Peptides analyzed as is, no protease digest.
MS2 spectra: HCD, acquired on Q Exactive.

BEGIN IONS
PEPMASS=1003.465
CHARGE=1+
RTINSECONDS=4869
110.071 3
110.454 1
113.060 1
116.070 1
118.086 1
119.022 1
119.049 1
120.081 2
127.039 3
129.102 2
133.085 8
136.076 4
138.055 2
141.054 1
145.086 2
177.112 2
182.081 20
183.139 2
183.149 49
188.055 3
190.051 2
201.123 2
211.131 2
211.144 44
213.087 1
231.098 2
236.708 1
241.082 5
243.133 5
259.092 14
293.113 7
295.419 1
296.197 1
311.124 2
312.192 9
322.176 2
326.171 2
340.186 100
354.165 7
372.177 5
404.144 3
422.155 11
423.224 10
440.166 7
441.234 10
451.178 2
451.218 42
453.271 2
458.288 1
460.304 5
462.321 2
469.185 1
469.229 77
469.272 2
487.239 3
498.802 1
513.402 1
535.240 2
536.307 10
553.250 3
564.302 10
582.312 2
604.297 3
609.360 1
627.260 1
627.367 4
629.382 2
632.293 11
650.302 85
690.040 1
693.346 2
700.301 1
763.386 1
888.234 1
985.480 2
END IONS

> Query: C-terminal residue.
Tyrosine, i.e. Y.

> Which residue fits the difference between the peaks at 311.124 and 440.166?
The separation is 129.042, consistent with glutamate (E) at residue mass 129.043.

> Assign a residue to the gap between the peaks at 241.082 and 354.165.
The match is leucine or isoleucine (L/I): gap 113.083, residue mass 113.084.

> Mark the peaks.
182.08: y1 +Y; 311.12: y2 +E; 440.17: y3 +E; 553.25: y4 +L; 650.30: y5 +P; 763.39: y6 +I; 241.08: b2 +[Gln->pyro-Glu]-QE; 354.17: b3 +I; 451.22: b4 +P; 564.30: b5 +L; 693.35: b6 +E; 293.11: y2-H2O; 422.16: y3-H2O; 535.24: y4-H2O; 632.29: y5-H2O; 213.09: a2; 326.17: a3; 423.22: a4; 536.31: a5; 322.18: EIP-H2O internal; 340.19: EIP internal; 372.18: LEE internal; 453.27: EIPL internal; 469.23: PLEE internal; 136.08: Y immonium

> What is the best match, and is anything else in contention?
[Gln->pyro-Glu]-QEIPLEEY (very high, 99%)

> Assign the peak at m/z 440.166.
That's y3 at m/z 440.166, in other words the last 3 residues (EEY), charge 1+.

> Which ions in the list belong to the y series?
y1, y2, y3, y4, y5 and y6.

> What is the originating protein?
General transcription factor IIH subunit 2-like protein (GTF2H2C, Q6P1K8), residues 332 to 339 (other genes whose proteins hold it: 1).